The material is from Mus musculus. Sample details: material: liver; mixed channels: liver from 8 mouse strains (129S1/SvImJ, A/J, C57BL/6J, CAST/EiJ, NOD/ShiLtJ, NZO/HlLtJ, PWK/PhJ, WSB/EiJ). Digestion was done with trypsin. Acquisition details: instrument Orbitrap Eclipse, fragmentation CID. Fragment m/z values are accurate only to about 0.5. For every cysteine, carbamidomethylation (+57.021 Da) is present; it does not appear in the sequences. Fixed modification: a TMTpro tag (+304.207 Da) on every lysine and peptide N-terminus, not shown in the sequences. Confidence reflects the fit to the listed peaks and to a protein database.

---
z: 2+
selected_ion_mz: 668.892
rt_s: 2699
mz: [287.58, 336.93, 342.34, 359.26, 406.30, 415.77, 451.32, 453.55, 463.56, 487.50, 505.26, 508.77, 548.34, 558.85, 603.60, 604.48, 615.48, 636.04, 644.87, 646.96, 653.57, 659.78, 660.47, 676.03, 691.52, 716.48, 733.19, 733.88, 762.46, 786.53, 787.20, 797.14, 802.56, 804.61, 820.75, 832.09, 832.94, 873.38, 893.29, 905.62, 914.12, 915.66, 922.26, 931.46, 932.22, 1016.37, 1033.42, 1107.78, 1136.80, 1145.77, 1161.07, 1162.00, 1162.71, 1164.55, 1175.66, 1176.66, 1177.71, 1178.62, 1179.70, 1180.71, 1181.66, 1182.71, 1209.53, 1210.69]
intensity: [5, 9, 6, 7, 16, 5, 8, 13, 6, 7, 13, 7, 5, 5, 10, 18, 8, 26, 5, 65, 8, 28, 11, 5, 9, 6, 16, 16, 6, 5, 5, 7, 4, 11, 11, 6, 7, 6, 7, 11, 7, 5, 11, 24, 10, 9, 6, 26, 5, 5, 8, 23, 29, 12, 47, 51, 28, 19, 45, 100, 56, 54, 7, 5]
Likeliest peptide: TVVSLTQER 99%
Monoisotopic mass: 1335.7683 Da
Protein's organism: Mus musculus
Stretches of unproven order: Q7-E8
Assigned peaks: 1162.71 b8, 659.78 prec-H2O^2, 931.46 y8, 604.48 b3, 733.19 y6, 406.30 b1, 505.26 b2, 905.62 b6, 804.61 b5, 691.52 b4, 487.50 b2-H2O, 716.48 y6-NH3, 1145.77 b8-NH3, 786.53 b5-H2O